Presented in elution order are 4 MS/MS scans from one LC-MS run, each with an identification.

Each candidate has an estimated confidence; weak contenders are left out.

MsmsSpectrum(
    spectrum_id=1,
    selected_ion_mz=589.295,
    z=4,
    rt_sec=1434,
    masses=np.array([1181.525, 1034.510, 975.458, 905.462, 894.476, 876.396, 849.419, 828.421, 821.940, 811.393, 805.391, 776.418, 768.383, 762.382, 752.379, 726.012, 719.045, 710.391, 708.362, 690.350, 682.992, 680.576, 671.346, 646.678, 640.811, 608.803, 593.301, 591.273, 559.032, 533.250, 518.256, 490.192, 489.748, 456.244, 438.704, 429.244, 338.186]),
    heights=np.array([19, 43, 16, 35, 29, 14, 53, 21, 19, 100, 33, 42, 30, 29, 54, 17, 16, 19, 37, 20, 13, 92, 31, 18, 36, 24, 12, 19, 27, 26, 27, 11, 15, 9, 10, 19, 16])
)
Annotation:
  438.704 b8^2
  591.273 y10^2
  608.803 y11-CH4SO^2
  640.811 y11^2
  690.350 y12^2
  752.379 y20^3
  768.383 y14^2
  776.418 y7
  876.396 b8
  905.462 y8
  975.458 b9
  1034.510 y9
  1181.525 y10
ID: VDEPSKYGVVVM[Oxidation]EESTGRVEK
Estimated confidence: 0.90

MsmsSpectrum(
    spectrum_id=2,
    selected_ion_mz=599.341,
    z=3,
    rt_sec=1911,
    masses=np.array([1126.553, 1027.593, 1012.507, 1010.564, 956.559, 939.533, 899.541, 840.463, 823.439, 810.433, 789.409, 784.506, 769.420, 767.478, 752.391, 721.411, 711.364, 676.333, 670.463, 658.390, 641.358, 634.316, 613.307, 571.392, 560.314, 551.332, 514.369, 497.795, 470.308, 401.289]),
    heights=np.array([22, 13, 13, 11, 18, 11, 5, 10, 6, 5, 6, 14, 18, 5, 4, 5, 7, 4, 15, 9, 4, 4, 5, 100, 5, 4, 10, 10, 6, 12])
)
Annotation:
  401.289 y3
  514.369 y4
  571.392 y5
  613.307 b12^2
  641.358 b6
  670.463 y6
  752.391 b7-NH3
  767.478 y7-NH3
  769.420 b7
  784.506 y7
  823.439 b8-NH3
  840.463 b8
  899.541 y8
  939.533 y9-NH3
  956.559 y9
  1010.564 y10-NH3
  1012.507 b10
  1027.593 y10
  1126.553 b11
ID: KILDNGQAGDNVGLLLR
Estimated confidence: 0.99

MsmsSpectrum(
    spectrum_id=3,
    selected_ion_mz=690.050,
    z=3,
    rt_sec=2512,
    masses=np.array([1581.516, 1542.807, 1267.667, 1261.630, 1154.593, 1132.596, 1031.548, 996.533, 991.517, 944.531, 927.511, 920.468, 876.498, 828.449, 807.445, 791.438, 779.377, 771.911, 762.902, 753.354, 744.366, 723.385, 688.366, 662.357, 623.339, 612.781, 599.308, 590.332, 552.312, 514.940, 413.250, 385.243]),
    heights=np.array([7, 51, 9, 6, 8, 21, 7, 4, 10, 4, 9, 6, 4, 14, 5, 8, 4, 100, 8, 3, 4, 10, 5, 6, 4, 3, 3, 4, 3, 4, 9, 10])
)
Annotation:
  552.312 y4
  590.332 y16^3
  623.339 y5
  723.385 y13^2
  762.902 y14-H2O^2
  771.911 y14^2
  807.445 y7
  828.449 y15^2
  944.531 y8
  1031.548 y9
  1132.596 y10
  1261.630 y11
  1542.807 y14
ID: LEGIIPALETSHALAYLEK
Estimated confidence: 0.99

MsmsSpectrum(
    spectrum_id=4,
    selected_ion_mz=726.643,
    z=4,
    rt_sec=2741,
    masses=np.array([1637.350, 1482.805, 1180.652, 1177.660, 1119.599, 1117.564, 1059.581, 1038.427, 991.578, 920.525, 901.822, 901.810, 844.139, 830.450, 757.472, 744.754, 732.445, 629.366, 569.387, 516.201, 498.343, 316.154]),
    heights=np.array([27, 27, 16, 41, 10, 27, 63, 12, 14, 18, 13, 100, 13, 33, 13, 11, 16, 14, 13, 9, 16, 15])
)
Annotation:
  316.154 b3
  629.366 y6
  757.472 y7
  830.450 y22^3
  901.810 y24^3
  920.525 y8
  991.578 y9
  1059.581 y19^2
  1177.660 y11
  1180.652 y21^2
ID: TVDVEELSVEERNLLSVAYKNVIGAR
Estimated confidence: 0.90

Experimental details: The sample material stems from Arabidopsis thaliana. Sample details: material: rosette leaf, StrepTactin affinity eluate. Peptides were generated by digestion with trypsin. Spectra were acquired on Q Exactive.